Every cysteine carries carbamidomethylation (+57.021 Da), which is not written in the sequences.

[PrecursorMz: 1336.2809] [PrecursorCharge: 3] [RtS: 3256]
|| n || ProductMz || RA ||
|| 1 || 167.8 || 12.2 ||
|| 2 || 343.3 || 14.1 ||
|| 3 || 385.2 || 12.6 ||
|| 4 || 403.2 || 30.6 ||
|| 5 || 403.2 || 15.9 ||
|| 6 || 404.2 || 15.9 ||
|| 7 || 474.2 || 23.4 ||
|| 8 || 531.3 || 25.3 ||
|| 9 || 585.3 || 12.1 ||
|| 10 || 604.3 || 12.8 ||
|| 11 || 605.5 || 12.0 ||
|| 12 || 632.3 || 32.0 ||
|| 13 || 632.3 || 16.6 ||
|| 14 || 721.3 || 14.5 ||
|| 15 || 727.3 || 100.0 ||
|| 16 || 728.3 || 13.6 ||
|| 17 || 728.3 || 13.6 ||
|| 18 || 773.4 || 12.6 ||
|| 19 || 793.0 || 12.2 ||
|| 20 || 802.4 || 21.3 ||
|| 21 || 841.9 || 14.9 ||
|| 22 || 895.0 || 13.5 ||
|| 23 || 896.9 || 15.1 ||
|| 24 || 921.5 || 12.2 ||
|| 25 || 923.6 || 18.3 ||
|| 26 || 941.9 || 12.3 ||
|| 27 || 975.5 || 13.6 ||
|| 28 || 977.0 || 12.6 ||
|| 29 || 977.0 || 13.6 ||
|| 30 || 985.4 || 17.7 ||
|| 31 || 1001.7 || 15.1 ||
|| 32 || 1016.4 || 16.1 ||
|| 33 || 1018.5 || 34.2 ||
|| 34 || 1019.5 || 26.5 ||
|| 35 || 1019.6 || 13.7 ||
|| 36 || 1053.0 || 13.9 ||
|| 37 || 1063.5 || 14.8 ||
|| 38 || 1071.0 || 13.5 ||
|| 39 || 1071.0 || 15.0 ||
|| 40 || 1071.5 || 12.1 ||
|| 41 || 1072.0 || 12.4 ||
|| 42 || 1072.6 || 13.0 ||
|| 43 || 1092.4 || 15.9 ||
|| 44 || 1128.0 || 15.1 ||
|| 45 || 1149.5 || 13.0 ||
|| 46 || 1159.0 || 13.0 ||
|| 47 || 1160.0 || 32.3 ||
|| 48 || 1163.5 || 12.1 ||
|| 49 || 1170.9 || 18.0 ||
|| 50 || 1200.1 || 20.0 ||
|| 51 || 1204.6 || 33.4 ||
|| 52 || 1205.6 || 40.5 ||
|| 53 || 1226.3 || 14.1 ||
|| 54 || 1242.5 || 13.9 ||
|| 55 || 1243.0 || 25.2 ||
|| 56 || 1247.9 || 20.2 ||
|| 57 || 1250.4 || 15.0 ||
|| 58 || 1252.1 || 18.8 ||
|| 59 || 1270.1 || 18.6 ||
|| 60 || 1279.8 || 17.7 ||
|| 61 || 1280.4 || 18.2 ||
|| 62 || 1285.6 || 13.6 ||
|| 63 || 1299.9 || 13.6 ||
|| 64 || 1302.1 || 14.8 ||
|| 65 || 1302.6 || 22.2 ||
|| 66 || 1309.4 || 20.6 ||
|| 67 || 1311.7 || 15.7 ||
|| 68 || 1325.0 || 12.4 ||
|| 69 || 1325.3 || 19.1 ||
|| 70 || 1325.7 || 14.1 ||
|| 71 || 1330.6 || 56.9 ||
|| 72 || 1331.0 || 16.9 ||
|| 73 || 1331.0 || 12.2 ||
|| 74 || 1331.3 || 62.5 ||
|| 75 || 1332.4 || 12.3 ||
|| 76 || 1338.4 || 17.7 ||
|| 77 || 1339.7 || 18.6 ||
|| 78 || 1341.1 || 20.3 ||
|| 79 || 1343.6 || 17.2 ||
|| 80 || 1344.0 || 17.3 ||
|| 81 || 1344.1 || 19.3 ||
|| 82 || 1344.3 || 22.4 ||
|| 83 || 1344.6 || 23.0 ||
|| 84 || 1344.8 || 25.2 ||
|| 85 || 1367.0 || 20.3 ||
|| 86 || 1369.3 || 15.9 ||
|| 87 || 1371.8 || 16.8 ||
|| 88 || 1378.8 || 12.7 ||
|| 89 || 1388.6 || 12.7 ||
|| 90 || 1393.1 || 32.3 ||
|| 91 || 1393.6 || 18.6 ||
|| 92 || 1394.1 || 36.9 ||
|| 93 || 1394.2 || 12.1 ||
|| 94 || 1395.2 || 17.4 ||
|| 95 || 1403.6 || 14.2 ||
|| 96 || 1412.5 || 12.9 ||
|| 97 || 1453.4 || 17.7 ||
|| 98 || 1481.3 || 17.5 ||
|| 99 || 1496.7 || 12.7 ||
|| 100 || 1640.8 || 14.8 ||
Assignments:
403.2 → y3 +LDR
531.3 → y4 +Q
632.3 → y5 +T
802.4 → y7 +GL
1018.5 → y9 +TD
1204.6 → y10 +W
896.9 → y15++
1063.5 → y19++
1128.0 → y20++ +E
1163.5 → y21++ +A
1640.8 → y31++
474.2 → b4
727.3 → b7 +PGV
941.9 → b19++
985.4 → b20++ +S
1302.1 → b26++
385.2 → y3-H2O
1149.5 → b24-H2O++
1242.5 → b25-H2O++
1343.6 → b27-H2O++
1393.1 → b28-H2O++
1330.6 → precursor-H2O+++
1019.5 → y9 M+1
Proposed sequence: M[+15.9949]TPQPGVPAEECGAAVAAESSTGTWTTVWTDGLTQLDR
How sure: fairly confident
Calculated monoisotopic mass: 4005.8361 Da
Cleavages seen: 14 of 37
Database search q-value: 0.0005
Source protein: Ribulose bisphosphate carboxylase large chain (rbcL, P00878)
Location: 42-79

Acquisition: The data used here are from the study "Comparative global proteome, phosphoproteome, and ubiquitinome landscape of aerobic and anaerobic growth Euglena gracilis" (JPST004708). Biological source: Euglena gracilis. Experimental condition: strain: NIES-48; material: cells; treatment: anaerobic (sealed, dark, no shaking, 2 days); medium: nitrogen-free modified Cramer-Myers medium pH 3.5; extract: K-epsilon-GG ubiquitin remnant peptide enrichment; method: timsTOF HT, 60 min gradient, DDA. enzyme=trypsin. Expect fragment mass errors of up to 0.5 m/z.